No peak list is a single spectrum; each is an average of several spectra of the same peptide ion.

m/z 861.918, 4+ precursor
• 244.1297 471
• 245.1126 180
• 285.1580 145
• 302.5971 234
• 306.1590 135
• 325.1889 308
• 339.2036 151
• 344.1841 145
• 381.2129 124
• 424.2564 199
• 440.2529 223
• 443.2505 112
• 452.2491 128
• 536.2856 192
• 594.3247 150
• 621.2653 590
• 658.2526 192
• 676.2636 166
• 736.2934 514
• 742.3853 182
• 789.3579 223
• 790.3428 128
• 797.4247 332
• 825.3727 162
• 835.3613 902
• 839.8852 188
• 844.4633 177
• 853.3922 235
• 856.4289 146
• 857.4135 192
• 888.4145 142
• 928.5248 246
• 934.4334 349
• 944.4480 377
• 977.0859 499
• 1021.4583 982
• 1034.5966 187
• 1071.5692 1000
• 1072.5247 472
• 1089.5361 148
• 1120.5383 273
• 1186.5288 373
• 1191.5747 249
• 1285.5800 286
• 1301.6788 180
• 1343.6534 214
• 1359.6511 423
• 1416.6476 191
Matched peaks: 306.1590 (y2 +MR), 621.2653 (y5 +GEE), 736.2934 (y6 +D), 835.3613 (y7 +V), 934.4334 (y8 +V), 1021.4583 (y9 +S), 1120.5383 (y10 +V), 1191.5747 (y11 +A), 1359.6511 (y13 +PA), 676.2636 (b6), 789.3579 (b7 +I), 888.4145 (b8 +V), 944.4480 (y18-NH3^2), 658.2526 (b6-H2O), 857.4135 (precursor-H2O^4), 325.1889 (internal PQV), 339.2036 (internal PAAV), 424.2564 (internal PQVV)
Proposed peptide: ADEQTMIVSAAPQVVSELDTPAAVSVVDGEEMR [90%]
Chemical formula: C144H238N38O55S2
Theoretical neutral mass: 3443.6436 Da
Share of listed intensity explained: 46%
Backbone bonds with an ion: 12 of 32
Source protein: Pyrroloquinoline quinone transporter (pqqU, P76115)
Protein's organism: Escherichia coli
Order not shown by the fragments: A1-M6, S9-T20, P21-A22, G29-E31, M32-R33

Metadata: The material is from Escherichia coli. Precursors were fragmented using HCD.